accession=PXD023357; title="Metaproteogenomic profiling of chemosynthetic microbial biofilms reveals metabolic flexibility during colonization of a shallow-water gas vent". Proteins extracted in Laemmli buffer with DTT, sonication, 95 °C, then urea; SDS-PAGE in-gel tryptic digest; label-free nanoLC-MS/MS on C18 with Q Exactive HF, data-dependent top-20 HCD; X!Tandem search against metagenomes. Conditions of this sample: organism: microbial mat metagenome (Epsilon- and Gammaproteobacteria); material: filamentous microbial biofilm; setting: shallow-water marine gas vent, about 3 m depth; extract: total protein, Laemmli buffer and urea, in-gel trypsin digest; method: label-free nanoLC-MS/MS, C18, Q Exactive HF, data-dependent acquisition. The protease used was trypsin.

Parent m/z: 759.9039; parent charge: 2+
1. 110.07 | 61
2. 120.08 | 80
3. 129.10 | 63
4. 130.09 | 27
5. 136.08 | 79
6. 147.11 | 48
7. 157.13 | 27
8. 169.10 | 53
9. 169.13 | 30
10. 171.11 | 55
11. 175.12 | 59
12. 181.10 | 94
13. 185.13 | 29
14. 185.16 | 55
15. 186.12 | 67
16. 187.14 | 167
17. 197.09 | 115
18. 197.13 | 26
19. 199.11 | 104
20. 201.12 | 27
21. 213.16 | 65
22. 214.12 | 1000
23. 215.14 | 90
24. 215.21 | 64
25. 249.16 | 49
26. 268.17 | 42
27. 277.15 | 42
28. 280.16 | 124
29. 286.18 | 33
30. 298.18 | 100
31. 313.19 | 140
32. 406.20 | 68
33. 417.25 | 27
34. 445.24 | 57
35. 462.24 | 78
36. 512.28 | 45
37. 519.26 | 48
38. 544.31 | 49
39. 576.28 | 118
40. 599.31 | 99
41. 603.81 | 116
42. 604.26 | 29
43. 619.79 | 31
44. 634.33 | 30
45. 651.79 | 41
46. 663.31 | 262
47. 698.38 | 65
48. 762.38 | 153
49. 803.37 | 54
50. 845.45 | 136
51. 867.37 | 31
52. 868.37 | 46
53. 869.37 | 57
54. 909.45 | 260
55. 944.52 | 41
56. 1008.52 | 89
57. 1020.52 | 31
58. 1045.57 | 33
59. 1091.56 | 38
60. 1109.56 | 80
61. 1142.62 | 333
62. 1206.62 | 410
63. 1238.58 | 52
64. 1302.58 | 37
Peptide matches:
- VNVPTVFVSGGPM[Oxidation]AK (confidence 0.99)
Formula: C68H111N17O20S | Share of listed intensity explained: 76% | Neutral mass: 1517.793 Da | Residues the ladder does not order: V1-N2, P12-A14
Explained peaks:
m/z 147.11: y1
m/z 462.24: y4
m/z 519.26: y5
m/z 576.28: y6
m/z 663.31: y7
m/z 762.38: y8
m/z 909.45: y9
m/z 1008.52: y10
m/z 1109.56: y11
m/z 1206.62: y12
m/z 603.81: y12++
m/z 214.12: b2
m/z 313.19: b3
m/z 129.10: y1-H2O
m/z 130.09: y1-NH3
m/z 201.12: y2-NH3
m/z 512.28: y6-CH4SO
m/z 599.31: y7-CH4SO
m/z 698.38: y8-CH4SO
m/z 845.45: y9-CH4SO
m/z 944.52: y10-CH4SO
m/z 1045.57: y11-CH4SO
m/z 1091.56: y11-H2O
m/z 1142.62: y12-CH4SO
m/z 197.09: b2-NH3
m/z 186.12: a2
m/z 169.13: int(VP-CO)
m/z 171.11: int(PT-CO)
m/z 181.10: int(PT-H2O)
m/z 197.13: int(VP)
m/z 199.11: int(PT)
m/z 280.16: int(VPT-H2O)
m/z 298.18: int(VPT)
m/z 445.24: int(PTVF)
m/z 544.31: int(PTVFV)
m/z 120.08: immonium F